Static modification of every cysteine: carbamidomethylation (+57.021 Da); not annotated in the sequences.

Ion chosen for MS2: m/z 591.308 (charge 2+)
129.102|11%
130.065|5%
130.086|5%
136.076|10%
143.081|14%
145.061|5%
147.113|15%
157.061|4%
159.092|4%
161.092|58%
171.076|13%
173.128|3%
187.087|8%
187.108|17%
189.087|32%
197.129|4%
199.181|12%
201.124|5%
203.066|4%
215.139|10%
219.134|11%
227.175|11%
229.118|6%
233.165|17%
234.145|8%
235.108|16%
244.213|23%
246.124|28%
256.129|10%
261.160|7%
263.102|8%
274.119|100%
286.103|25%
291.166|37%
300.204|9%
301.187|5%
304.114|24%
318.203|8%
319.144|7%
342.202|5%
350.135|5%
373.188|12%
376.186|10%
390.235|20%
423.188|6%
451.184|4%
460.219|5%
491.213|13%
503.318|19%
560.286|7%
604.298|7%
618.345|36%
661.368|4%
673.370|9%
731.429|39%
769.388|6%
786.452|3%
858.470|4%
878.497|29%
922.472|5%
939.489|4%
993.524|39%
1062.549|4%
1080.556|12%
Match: TSDFLDLVGSK
Estimated confidence: 99%
Formula: C52H84N12O19 | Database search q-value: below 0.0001 | Taxon: Entamoeba histolytica | Measured neutral mass: 1180.601 Da | Residues the ladder does not order: none
Ion assignments: 129.102 = y1-H2O, 130.086 = y1-NH3, 145.061 = internal GS, 147.113 = y1, 161.092 = a2, 171.076 = b2-H2O, 189.087 = b2, 201.124 = internal LD-CO, 203.066 = internal SD, 229.118 = internal LD, 233.165 = internal FL-CO, 234.145 = y2, 235.108 = internal DF-CO, 261.160 = internal FL, 263.102 = internal DF, 286.103 = b3-H2O, 291.166 = y3, 304.114 = b3, 342.202 = internal LDL, 350.135 = internal SDF, 376.186 = internal DFL, 390.235 = y4, 423.188 = a4, 451.184 = b4, 491.213 = internal DFLD, 503.318 = y5, 618.345 = y6, 731.429 = y7, 878.497 = y8, 993.524 = y9, 1062.549 = y10-H2O, 1080.556 = y10

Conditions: The biological material was derived from Entamoeba histolytica HM-1:IMSS. The sample: strain: HM-1:IMSS; material: trophozoites; genotype: empty vector (pEhEx-HA mock); treatment: DSP crosslinking; medium: BIS medium; extract: anti-HA co-immunoprecipitation eluate. Enzymatic digestion was performed using trypsin. What were the spectra measured on? Orbitrap Fusion Lumos.